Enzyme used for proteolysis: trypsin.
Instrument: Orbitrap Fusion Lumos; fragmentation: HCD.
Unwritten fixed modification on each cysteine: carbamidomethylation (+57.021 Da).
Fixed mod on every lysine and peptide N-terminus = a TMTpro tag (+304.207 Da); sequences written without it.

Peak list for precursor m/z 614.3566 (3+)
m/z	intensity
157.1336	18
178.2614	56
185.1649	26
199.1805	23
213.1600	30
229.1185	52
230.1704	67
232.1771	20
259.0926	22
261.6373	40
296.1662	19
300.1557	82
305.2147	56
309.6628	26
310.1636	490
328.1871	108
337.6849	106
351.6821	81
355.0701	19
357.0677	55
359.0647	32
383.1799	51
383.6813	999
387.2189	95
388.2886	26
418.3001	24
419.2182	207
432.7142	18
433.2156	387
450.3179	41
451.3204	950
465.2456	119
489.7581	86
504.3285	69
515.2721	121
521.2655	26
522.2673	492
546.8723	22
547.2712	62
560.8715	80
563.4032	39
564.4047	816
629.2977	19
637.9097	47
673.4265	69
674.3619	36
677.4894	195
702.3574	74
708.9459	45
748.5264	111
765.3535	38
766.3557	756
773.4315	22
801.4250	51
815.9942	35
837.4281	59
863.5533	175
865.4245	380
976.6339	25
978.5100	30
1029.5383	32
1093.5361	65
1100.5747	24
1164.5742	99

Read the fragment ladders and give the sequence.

For precursor m/z 614.3566 and charge 3+: neutral mass 1840.048 Da.

y series (read from the C-terminus; start 19.018, water plus a proton):
y1 451.3204: +432.3026 = K(+304.21)
y2 564.4047: +113.0843 = L/I
y3 677.4894: +113.0847 = L/I
y4 748.5264: +71.0370 = A
y5 863.5533: +115.0269 = D
y6 976.6339: +113.0806 = L/I
Whole peptide (MH+) minus the last y ion: 864.42 = an unassigned stretch

We read the b series from the N-terminus, starting from a proton (1.007):
b1 465.2456: +464.2383 = C(+57.02) with the terminal +304.21
b2 522.2673: +57.0217 = G
b4 766.3557: +244.0884 = possibly D + E, or M(+15.99) + P (order not shown)
b5 865.4245: +99.0688 = V
b6 978.5100: +113.0855 = L/I
b7 1093.5361: +115.0261 = D
b8 1164.5742: +71.0381 = A
What remains between the final b ion and the whole peptide (MH+, less water)? 658.47 = an unassigned stretch

So far the sequence reads CG<244.0884>VLDALLK, with masses in place of the unread parts. Mass does not tell L from I, so L stands for either.

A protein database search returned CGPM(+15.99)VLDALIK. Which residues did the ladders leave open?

The gap of 244.0884 is PM(+15.99), calculated 244.088.
The whole peptide comes to 1840.045 Da, against 1840.048 measured.

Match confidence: 99%
Annotated peaks: 185.1649 (int VL-CO); 213.1600 (int VL); 229.1185 (int LD); 300.1557 (int LDA); 305.2147 (tag ion); 328.1871 (int VLD); 451.3204 (y1); 465.2456 (b1); 522.2673 (b2); 564.4047 (y2); 677.4894 (y3); 702.3574 (b4-CH4SO); 748.5264 (y4); 766.3557 (b4); 801.4250 (b5-CH4SO); 837.4281 (a5); 863.5533 (y5); 865.4245 (b5); 976.6339 (y6); 978.5100 (b6); 1029.5383 (b7-CH4SO); 1093.5361 (b7); 1100.5747 (b8-CH4SO); 1164.5742 (b8)